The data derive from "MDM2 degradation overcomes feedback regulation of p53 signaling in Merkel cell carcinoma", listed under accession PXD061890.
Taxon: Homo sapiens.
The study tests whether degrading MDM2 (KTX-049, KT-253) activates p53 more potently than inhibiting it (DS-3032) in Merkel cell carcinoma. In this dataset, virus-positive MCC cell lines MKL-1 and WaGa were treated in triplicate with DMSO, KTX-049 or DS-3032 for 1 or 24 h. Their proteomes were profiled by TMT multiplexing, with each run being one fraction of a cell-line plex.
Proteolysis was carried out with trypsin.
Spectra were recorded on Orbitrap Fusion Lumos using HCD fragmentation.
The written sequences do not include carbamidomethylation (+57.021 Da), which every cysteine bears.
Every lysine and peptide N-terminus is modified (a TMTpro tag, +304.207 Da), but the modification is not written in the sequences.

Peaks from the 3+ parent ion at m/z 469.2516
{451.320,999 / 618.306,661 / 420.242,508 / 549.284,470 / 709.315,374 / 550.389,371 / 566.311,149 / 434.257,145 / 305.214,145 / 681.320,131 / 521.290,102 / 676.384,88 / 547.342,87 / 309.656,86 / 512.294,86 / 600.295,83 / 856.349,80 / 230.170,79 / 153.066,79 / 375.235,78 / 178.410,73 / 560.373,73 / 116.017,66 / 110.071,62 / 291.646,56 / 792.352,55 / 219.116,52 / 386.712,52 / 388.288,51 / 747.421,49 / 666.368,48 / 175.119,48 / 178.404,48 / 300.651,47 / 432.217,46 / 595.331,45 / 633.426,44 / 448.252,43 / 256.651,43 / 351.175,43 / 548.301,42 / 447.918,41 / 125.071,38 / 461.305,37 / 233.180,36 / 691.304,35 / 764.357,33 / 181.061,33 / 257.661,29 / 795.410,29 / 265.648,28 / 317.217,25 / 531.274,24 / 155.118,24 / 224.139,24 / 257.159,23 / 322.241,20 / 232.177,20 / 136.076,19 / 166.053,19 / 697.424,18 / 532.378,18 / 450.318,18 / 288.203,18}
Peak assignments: y1 +R at 175.119, y2 +L at 288.203, y3 +S at 375.235, y4 +H at 512.294, y4^2 at 256.651, b1 +E at 434.257, b2 +I at 547.342, b3 +E at 676.384, b4 +A at 747.421, y5-64 at 595.331, y6-64 at 666.368, y7-64 at 795.410, parent-64^3 at 447.918, immonium H at 110.071, intact tag at 305.214, parent-64^3 isotope at 448.252
Candidates, best first:
- EIEAM(+15.99)HSLR: 0.90
Molecular formula: C53[13C]7H101N15[15N]2O19S
Theoretical neutral mass: 1404.7356 Da
Precursor mass error: -1.9 ppm
Explained intensity: 16%
Backbone bonds with an ion: 8 of 8
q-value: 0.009
Protein match: Lysine-specific demethylase 5A (KDM5A, P29375)
Location: 1137-1145
Species: Homo sapiens
Residues whose order the peaks leave open: none